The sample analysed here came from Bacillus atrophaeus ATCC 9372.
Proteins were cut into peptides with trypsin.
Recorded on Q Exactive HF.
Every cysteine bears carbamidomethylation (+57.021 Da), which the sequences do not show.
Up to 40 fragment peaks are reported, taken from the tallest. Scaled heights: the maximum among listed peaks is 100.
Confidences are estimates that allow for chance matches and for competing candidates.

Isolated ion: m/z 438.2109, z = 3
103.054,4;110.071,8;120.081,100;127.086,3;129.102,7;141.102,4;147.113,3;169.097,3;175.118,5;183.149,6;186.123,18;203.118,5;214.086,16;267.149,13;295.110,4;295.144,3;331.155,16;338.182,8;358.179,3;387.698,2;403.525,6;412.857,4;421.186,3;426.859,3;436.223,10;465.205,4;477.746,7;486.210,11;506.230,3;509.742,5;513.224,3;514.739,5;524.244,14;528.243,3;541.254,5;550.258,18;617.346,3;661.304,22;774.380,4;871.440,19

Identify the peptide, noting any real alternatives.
{"FFM(+15.99)PIHGEYR": "high"}

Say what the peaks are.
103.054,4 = ?;110.071,8 = immonium H;120.081,100 = immonium F;127.086,3 = ?;129.102,7 = ?;141.102,4 = ?;147.113,3 = ?;169.097,3 = ?;175.118,5 = y_1;183.149,6 = ?;186.123,18 = ?;203.118,5 = ?;214.086,16 = ?;267.149,13 = a_2;295.110,4 = internal FM(+15.99);295.144,3 = b_2;331.155,16 = y_5²⁺;338.182,8 = y_2;358.179,3 = internal M(+15.99)PI;387.698,2 = y_6²⁺;403.525,6 = ?;412.857,4 = ?;421.186,3 = ?;426.859,3 = ?;436.223,10 = y_7²⁺;465.205,4 = ?;477.746,7 = y_8-CH4SO²⁺;486.210,11 = ?;506.230,3 = y_4-H2O;509.742,5 = y_8²⁺;513.224,3 = ?;514.739,5 = ?;524.244,14 = y_4;528.243,3 = ?;541.254,5 = ?;550.258,18 = ?;617.346,3 = ?;661.304,22 = y_5;774.380,4 = y_6;871.440,19 = y_7

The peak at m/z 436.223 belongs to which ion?
The signal at m/z 436.223 is annotated y_7²⁺: the last 7 residues (PIHGEYR), charge 2+.